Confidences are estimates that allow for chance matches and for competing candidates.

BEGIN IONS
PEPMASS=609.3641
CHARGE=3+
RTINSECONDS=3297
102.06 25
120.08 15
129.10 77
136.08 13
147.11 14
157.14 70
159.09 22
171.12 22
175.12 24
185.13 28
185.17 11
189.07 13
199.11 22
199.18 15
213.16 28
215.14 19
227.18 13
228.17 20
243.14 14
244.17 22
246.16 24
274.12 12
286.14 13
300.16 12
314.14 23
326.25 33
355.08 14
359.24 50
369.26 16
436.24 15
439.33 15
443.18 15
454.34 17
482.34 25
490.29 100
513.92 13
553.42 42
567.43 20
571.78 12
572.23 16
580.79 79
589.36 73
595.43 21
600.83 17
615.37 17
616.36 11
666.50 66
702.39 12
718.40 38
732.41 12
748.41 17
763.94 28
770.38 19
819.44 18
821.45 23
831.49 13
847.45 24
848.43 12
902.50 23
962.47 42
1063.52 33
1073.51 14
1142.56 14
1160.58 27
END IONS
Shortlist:
#1 VKVLLIPTDEEVMIAR | secure
Modifications: none; Precursor mass error: +17.6 ppm; Explained intensity: 63%
Identified fragments:
175.12: y1
246.16: y2
359.24: y3
490.29: y4
589.36: y5
718.40: y6
847.45: y7
962.47: y8
1063.52: y9
1160.58: y10
580.79: y10^2
228.17: b2
553.42: b5
666.50: b6
1142.56: y10-H2O
571.78: y10-H2O^2
157.14: internal-IA-CO
171.12: internal-PT-CO
185.13: internal-IA
185.17: internal-VL-CO
199.11: internal-PT
199.18: internal-LL-CO
213.16: internal-VL
227.18: internal-LL
314.14: internal-PTD
326.25: internal-VLL
439.33: internal-VLLI
443.18: internal-PTDE
454.34: internal-KVLL
572.23: internal-PTDEE
102.06: imm(E)

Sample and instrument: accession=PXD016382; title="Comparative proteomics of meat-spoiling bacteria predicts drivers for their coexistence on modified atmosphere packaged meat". Digestion of the proteins employed trypsin. The instrument in this experiment was Q Exactive HF-X; ions were fragmented by HCD.